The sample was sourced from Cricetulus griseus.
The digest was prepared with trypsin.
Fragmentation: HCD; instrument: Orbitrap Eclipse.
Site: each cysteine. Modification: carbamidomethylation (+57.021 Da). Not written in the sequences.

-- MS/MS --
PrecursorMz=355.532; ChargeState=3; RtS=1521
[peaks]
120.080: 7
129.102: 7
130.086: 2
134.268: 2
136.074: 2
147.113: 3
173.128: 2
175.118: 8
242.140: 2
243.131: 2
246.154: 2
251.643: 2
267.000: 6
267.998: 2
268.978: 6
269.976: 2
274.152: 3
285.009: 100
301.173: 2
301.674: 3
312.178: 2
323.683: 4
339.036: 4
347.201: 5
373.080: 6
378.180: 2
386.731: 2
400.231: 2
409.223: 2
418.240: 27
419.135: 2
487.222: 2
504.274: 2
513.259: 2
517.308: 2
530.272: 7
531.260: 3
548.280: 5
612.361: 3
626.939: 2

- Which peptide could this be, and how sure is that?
  KGFNTVATAR
Assignment confidence: 0.99
Other possibilities: none found

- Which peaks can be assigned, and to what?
  - y1, 175.12
- y2, 246.15
- y3, 347.20
- y4, 418.24
- y5, 517.31
- b5, 548.28
- y4-H2O, 400.23
- b5-H2O, 530.27
- b5-NH3, 531.26
- immonium F, 120.08

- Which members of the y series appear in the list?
  y1, y2, y3, y4 and y5.

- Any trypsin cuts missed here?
  Yes: after K1 (1 in all).

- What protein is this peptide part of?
  Epoxide hydrolase (LOC100758590, A0A8C2QP60), residues 197 to 206; it is shared, with other genes numbering 1.

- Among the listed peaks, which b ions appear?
  b5.